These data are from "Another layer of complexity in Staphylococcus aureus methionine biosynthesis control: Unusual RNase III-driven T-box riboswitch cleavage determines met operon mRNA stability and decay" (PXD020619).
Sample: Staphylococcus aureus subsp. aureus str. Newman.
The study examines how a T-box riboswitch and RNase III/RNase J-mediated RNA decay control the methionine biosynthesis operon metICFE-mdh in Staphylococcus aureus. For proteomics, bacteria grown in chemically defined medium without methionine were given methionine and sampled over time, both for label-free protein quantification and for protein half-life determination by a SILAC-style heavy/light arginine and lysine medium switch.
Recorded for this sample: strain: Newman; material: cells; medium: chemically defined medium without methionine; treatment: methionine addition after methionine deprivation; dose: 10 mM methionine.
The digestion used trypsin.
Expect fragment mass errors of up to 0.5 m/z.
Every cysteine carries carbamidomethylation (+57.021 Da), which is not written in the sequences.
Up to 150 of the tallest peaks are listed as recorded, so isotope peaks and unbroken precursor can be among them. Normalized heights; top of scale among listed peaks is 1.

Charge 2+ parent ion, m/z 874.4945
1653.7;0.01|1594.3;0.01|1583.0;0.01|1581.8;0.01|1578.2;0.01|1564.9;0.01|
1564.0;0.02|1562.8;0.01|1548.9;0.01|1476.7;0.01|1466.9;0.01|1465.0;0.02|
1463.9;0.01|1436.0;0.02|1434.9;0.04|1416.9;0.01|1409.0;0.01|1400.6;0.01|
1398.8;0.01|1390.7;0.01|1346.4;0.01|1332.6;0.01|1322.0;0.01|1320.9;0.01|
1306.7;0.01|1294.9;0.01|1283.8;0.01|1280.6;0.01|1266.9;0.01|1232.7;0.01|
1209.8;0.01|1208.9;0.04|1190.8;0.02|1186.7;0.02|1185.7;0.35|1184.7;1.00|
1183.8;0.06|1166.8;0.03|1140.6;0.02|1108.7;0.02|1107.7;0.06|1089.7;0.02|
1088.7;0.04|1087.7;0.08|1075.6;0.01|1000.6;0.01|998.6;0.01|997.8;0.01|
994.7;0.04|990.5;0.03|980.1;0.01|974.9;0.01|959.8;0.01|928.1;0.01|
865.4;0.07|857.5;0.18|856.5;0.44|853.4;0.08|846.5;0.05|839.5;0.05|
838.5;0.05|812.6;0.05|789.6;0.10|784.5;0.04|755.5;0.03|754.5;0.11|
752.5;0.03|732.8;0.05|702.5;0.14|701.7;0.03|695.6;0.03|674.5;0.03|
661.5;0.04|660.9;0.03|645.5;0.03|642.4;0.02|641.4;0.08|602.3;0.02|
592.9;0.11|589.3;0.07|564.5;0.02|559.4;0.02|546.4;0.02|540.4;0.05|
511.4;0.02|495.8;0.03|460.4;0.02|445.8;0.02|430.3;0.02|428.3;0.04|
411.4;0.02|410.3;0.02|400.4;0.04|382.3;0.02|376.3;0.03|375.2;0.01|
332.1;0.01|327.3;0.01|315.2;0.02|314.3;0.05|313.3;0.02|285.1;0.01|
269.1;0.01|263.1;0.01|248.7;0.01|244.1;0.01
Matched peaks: 313.3 [a4], 314.3 [y2], 400.4 [a5], 428.3 [b5], 495.8 [y8++], 540.4 [y4], 592.9 [y10++], 641.4 [y5], 642.4 [y5 isotope], 660.9 [y11++], 661.5 [b7], 754.5 [y6], 755.5 [y6 isotope], 789.6 [y14++], 853.4 [y7], 990.5 [y8], 994.7 [b10], 1087.7 [y9], 1088.7 [y9 isotope], 1107.7 [b11], 1108.7 [b11 isotope], 1166.8 [y10-H2O], 1184.7 [y10], 1185.7 [y10 isotope], 1190.8 [b12-H2O], 1208.9 [b12], 1209.8 [b12 isotope], 1434.9 [b14], 1436.0 [b14 isotope]
Rank 1: GIIGSK[Label:13C(6)15N(2)]PPHVLTPEER[Label:13C(6)15N(4)]
Probability correct: 0.99
PTMs: a heavy SILAC label on K6 and a heavy SILAC label on R16
Chemical formula: C65[13C]12H128N16[15N]6O23
Monoisotopic mass: 1746.9747 Da
Precursor error: -0.2 ppm
Matched intensity: 55%
Cleavages seen: 10 of 15
Protein match: Glutamyl-aminopeptidase (NWMN_2354, A0A0H3KEZ7)
Protein positions: 112-127
Organism: Staphylococcus aureus
Neutral mass: 1746.974 Da